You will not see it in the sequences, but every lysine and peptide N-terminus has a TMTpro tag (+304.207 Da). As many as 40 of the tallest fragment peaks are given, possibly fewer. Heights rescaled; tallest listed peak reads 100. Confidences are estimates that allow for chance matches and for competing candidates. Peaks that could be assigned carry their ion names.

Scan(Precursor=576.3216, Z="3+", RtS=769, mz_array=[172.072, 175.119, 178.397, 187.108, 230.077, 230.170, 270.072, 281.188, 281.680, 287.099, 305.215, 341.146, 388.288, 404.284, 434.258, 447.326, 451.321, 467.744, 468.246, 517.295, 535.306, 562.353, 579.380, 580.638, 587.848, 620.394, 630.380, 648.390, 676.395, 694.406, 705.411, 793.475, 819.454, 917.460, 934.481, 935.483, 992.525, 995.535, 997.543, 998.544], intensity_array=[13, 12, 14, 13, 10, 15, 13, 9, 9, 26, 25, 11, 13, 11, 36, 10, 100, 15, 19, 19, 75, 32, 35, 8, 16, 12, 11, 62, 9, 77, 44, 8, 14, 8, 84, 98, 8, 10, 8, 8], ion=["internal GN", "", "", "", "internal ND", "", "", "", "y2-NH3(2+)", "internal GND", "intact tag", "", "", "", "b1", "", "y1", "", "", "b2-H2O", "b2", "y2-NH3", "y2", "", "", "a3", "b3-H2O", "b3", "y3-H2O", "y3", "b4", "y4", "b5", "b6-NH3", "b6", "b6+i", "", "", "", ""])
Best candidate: ETLGNDVDQK 0.99
Modified residues: only the fixed ones; Formula: C61[13C]14H125N15[15N]4O26; Precursor mass error: +2.1 ppm; Protein: Alanine--tRNA ligase, mitochondrial (ALA1, P40825); Species: Saccharomyces cerevisiae; Measured neutral mass: 1725.943 Da; Residues whose order the peaks leave open: none

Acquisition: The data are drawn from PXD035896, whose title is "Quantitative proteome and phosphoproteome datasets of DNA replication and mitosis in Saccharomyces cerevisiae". Source organism: Saccharomyces cerevisiae. Proteins were digested with trypsin. Fragmentation method: HCD.